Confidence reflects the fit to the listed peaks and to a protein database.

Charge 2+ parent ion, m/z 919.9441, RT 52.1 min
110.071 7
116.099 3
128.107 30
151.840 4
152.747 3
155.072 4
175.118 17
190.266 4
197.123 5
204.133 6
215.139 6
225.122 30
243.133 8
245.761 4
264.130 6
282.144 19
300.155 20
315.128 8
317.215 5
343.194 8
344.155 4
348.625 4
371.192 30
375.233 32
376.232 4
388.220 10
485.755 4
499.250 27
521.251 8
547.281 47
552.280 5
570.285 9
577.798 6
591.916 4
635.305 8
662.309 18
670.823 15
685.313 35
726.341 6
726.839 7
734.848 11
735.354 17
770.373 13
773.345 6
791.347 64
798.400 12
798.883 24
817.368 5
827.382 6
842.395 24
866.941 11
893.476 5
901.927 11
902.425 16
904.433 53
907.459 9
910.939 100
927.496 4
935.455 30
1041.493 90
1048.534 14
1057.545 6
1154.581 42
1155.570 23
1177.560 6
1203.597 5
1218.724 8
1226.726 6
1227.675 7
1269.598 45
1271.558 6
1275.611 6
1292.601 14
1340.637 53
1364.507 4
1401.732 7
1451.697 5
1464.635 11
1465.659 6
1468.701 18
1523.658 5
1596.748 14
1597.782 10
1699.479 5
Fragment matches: precursor-18(2+) (910.939), y9 (1041.493), y7 (791.347), y8 (904.433), y12 (1340.637), y5 (547.281), y11 (1269.598), y10 (1154.581), b7 (685.313), y3 (375.233), a1 (128.107), b2-18 (225.122), b9 (935.455), b4 (371.192), b5 (499.250), y15(2+) (798.883), y16(2+) (842.395), b3 (300.155), b3-18 (282.144), y6 (662.309), y13 (1468.701), y13(2+)+i (735.354), y1 (175.118), y12(2+) (670.823), y15 (1596.748), b12 (1292.601), b10 (1048.534), y14(2+) (770.373), b8 (798.400), y13(2+) (734.848), a9 (907.459), b6 (570.285), a4 (343.194), y11(2+) (635.305), y9(2+) (521.251), b2 (243.133), internal-QAD (315.128), y13-17(2+)+i (726.839), imm(H) (110.071), a2 (215.139), y13-17(2+) (726.341), y7-18 (773.345), y10(2+) (577.798), b6-18 (552.280), internal-SGAQ (344.155)
Sequence: [+42.0106]-LSGAQADLHIEDGDSIR
Confidence: confident, 99%
Mods: acetylation on the N-terminus; Theoretical neutral mass: 1837.8806 Da; Intensity explained: 81%; Backbone bonds with an ion: 14 of 16; Measured neutral mass: 1837.874 Da; Order not shown by the fragments: G13-D14, S15-I16

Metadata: Taxon: Homo sapiens. Proteins were subjected to digestion with trypsin. Dissociation method: HCD.